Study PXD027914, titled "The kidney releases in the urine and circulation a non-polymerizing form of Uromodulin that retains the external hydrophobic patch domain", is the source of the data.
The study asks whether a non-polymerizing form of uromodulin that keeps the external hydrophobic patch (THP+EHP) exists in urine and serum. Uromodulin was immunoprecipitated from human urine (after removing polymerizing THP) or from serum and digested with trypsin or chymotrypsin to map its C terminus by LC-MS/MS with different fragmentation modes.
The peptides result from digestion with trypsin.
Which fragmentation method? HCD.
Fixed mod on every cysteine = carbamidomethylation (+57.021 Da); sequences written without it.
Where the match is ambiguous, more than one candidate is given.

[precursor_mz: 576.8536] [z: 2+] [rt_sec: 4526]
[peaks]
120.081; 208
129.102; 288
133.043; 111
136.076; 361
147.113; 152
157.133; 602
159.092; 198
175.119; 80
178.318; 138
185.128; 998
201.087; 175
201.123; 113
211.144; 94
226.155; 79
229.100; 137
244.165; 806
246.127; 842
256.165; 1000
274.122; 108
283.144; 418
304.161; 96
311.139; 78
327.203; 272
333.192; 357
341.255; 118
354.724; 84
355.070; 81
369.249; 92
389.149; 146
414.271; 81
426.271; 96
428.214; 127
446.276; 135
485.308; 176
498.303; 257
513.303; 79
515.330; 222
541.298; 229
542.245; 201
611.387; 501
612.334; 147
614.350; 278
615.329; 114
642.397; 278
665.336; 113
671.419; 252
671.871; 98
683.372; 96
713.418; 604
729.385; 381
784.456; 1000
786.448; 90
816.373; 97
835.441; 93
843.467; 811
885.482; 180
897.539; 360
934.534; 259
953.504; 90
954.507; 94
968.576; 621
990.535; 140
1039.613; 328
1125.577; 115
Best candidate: IAALAVEAGIPK
How sure: 75%
Close rivals: LAALAVEAGIPK [25%]
Neutral mass: 1151.693 Da
Marked peaks (first sequence):
784.456: y8
256.165: b3
185.128: b2
244.165: y2
968.576: y10
713.418: y7
157.133: a2
897.539: y9
1039.613: y11
129.102: y1-H2O
614.350: y6
327.203: internal AALA
485.308: y5
201.087: internal EA
147.113: y1
341.255: a4
211.144: internal IP
369.249: b4
414.271: y4
226.155: y2-H2O